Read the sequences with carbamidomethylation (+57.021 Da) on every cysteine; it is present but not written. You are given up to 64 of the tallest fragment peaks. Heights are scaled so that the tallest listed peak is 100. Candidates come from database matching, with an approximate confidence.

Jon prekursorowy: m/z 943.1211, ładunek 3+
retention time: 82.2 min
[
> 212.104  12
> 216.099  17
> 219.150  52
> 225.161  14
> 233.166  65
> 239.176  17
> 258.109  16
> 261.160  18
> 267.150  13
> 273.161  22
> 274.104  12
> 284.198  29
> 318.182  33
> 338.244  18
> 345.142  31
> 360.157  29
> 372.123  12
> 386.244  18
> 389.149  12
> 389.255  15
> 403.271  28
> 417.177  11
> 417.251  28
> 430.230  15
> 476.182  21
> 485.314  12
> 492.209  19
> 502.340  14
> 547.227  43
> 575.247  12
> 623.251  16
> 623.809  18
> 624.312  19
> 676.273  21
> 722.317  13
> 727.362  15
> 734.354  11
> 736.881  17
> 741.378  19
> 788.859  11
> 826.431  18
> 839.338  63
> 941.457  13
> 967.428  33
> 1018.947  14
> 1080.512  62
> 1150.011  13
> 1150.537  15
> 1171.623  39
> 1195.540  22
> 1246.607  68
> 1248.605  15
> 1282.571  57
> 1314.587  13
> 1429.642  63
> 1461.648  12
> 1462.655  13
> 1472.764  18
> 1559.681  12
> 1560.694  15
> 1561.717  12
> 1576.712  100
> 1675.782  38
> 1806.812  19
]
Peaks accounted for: y4 (547.227), y5 +E (676.273), y6 +Y (839.338), y7 +K (967.428), y8 +L (1080.512), y9 +D (1195.540), y10 +S (1282.571), y11 +F (1429.642), y12 +F (1576.712), y12(2+) (788.859), y13 +V (1675.782), y14 +M (1806.812), b3 +LGL (284.198), y12-17 (1559.681), int. GLF (318.182), int. SQE (345.142), int. EMV (360.157), int. QEM (389.149), int. GLFV (417.251), int. SQEM (476.182), int. FSQE (492.209), y12-17 isotope (1560.694)
What it could be:
- LGLFVFSQEMVFFSDLKYECRDP - high
Modifications: only the fixed ones
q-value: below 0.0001
Protein: Thrombospondin-1 (THBS1, P07996)
Protein positions: 1148-1170
Taxon: Homo sapiens
Probable second peptide in the scan: TLESLLSGLGPAGPFDMVYWTGDIPAHDVWHQTR [z=4] - y5 (727.362), y6 (826.431), y7 (941.457), y10 (1246.607)

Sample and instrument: The sample was obtained from Homo sapiens. Recorded for this sample: strain: MDA-MB-231; material: conditioned medium (secretome); health: breast cancer; time: 48 h conditioning. Peptides were produced with trypsin as the protease. Mass spectrometer used: Q Exactive HF.